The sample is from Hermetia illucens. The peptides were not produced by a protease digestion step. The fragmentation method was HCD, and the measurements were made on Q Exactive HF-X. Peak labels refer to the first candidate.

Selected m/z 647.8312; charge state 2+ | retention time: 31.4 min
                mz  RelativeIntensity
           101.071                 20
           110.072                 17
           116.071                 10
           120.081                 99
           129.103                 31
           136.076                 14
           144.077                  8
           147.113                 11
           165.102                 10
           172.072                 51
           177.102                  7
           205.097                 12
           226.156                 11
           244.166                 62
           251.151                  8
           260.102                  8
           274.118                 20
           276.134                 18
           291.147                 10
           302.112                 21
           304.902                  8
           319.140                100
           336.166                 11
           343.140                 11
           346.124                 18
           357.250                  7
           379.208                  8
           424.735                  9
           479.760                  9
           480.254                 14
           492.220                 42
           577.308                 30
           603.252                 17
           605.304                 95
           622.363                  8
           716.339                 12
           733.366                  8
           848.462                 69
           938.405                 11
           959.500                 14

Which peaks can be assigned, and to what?
Q immonium 101.071, H immonium 110.072, F immonium 120.081, y1-H2O+ 129.103, a2+ 144.077, y1+ 147.113, b2+ 172.072, int GF-CO 177.102, int GF 205.097, y2-H2O+ 226.156, y2+ 244.166, int HI 251.151, int FQ 276.134, a3+ 291.147, b3-NH3+ 302.112, b3+ 319.140, y3+ 357.250, int GAHI 379.208, y8++ 424.735, y9-H2O++ 479.760, y9-NH3++ 480.254, int PEGAH 492.220, int PEGAHI 605.304, y6+ 622.363, y8+ 848.462, b9+ 938.405, y9-NH3+ 959.500

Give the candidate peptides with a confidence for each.
NGFQPEGAHIPK
ID confidence: fairly confident
Not ruled out: NGFQPEGAHLPK (doubtful)
The I/L forms fit the peaks equally well.

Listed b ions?
b2, b3 and b9.

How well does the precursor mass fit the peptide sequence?
The calculated value is m/z 647.8306, and the resulting error is +1.0 ppm.